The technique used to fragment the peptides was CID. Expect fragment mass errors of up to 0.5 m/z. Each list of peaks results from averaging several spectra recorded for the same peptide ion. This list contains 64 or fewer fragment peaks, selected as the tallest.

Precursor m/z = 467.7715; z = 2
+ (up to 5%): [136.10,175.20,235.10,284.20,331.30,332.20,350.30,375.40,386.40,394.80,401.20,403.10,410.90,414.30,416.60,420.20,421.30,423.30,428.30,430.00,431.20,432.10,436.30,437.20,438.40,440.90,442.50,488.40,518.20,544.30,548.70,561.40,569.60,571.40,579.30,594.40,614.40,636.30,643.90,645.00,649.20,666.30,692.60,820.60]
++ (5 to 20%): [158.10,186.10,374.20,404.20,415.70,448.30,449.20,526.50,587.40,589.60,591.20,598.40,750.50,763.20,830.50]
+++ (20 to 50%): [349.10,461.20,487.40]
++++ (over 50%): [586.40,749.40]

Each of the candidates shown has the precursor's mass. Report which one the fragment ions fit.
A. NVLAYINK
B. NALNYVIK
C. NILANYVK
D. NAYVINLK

D: NAYVINLK.

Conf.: very high
Fragment matches: y6 = 749.40, y5 = 586.40, y4 = 487.40, b3 = 349.10, b4 = 448.30, b2 = 186.10, y6+i = 750.50, a2 = 158.10, y3 = 374.20, y5+i = 587.40, b5 = 561.40, b4-NH3 = 431.20, imm(Y) = 136.10, y4+i = 488.40, b3-NH3 = 332.20, y7 = 820.60, b3+i = 350.30, b5-NH3 = 544.30